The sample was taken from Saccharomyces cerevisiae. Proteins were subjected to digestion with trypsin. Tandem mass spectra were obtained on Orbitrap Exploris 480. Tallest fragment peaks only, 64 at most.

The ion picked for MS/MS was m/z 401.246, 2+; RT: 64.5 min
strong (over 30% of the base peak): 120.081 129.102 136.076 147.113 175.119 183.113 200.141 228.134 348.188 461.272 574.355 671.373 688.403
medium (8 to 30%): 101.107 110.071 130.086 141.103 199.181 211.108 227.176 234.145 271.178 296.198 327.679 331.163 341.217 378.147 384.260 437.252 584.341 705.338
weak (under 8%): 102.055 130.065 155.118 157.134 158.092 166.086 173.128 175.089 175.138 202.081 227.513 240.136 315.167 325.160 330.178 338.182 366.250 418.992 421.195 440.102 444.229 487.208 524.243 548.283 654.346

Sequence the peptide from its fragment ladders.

Precursor: m/z 401.246; charge: 2+; neutral mass: 800.477 Da.

The y ions, taken from the C-terminus, build up from water plus a proton (19.018):
y1 147.113: +128.095 = K
y2 234.145: +87.032 = S
y3 348.188: +114.043 = N
y4 461.272: +113.084 = L/I
y5 574.355: +113.083 = L/I
y6 688.403: +114.048 = N
From the final y ion to the full peptide (MH+): 113.08 = L/I

Start at 1.007 (a proton) and follow the b series from the N-terminus:
b2 228.134: +227.127 = possibly A + R, or L/I + N, or Q + V (order not shown)
b3 341.217: +113.083 = L/I

The matching peptide is INILNSK; 800.476 Da is its calculated mass. The masses do not tell L from I, so that choice is not read from the ladders.

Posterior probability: 99%
Fragment ions: {"688.40": "y6", "129.10": "y1-H2O", "461.27": "y4", "228.13": "b2", "348.19": "y3", "671.37": "y6-NH3", "574.36": "y5", "200.14": "a2", "147.11": "y1", "199.18": "IL-CO internal", "234.15": "y2", "227.18": "IL internal", "211.11": "b2-NH3", "130.09": "y1-NH3", "341.22": "b3", "331.16": "y3-NH3", "101.11": "imm. K", "330.18": "y3-H2O", "315.17": "LNS internal", "202.08": "NS internal"}